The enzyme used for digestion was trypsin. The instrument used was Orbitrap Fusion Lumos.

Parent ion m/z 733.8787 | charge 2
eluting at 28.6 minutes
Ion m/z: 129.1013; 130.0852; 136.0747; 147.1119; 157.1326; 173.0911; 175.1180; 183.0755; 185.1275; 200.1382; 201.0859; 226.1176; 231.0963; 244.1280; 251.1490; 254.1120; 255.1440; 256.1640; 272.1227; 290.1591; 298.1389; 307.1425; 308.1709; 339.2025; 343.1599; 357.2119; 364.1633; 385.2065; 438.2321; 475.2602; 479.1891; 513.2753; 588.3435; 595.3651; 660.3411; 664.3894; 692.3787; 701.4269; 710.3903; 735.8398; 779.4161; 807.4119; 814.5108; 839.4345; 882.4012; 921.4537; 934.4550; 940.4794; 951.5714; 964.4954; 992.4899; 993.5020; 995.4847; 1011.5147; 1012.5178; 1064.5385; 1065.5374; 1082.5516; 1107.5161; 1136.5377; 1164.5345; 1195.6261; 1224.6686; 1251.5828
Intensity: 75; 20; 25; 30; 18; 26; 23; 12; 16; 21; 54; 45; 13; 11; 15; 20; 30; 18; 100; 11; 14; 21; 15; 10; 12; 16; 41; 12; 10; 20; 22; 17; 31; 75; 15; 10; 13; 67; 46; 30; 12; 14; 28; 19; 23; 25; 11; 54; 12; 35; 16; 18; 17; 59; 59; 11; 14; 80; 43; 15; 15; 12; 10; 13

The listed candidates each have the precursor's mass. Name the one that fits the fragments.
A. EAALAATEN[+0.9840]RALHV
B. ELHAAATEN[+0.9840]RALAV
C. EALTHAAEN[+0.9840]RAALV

Answer: A
Compare the matched b and y ions: 11 for A, 0 for B and 1 for C.

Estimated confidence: good, 95%
Matched peaks: 173.0911 (a_2) | 183.0755 (b_2-H2O) | 201.0859 (b_2) | 244.1280 (a_3) | 254.1120 (b_3-H2O) | 255.1440 (y_2) | 256.1640 (int. AAL) | 272.1227 (b_3) | 357.2119 (a_4) | 385.2065 (b_4) | 438.2321 (b_5-H2O) | 595.3651 (y_5) | 710.3903 (y_6) | 839.4345 (y_7) | 940.4794 (y_8) | 993.5020 (y_9-H2O) | 1011.5147 (y_9) | 1012.5178 (y_9 13C) | 1064.5385 (y_10-H2O) | 1065.5374 (y_10-H2O 13C) | 1082.5516 (y_10) | 1195.6261 (y_11)